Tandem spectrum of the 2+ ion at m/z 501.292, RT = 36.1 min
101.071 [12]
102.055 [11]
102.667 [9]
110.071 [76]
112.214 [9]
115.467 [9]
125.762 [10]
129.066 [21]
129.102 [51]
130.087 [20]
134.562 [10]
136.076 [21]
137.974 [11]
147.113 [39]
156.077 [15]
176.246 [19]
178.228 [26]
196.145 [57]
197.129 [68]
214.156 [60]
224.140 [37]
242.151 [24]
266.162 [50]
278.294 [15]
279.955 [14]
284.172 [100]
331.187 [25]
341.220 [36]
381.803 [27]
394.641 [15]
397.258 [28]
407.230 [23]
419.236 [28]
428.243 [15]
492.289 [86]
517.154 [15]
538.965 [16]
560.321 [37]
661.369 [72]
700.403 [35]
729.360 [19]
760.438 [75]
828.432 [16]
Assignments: a1 (101.071); immonium H (110.071); y1-H2O (129.102); y1-NH3 (130.087); immonium Y (136.076); y1 (147.113); a2 (214.156); b2-H2O (224.140); b2 (242.151); y2-H2O (266.162); y2 (284.172); y5(2+) (331.187); b3 (341.220); y3 (397.258); b7-H2O(2+) (419.236); b7(2+) (428.243); parent-H2O(2+) (492.289); y4 (560.321); y5 (661.369); b6-H2O (700.403); y6 (760.438)
Assignment: QIVTYIHK
Chance of being right: 99%
Calculated monoisotopic mass: 1000.5706 Da; Intensity explained: 68%; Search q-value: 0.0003; Species: Plasmodium berghei; Observed mass: 1000.569 Da

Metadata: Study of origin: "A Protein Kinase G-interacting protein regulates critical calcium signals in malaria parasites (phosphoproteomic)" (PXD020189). The sample was obtained from Plasmodium berghei ANKA. Experimental condition: strain: ANKA. Proteolysis was carried out with trypsin. Source instrument: Orbitrap Fusion Lumos.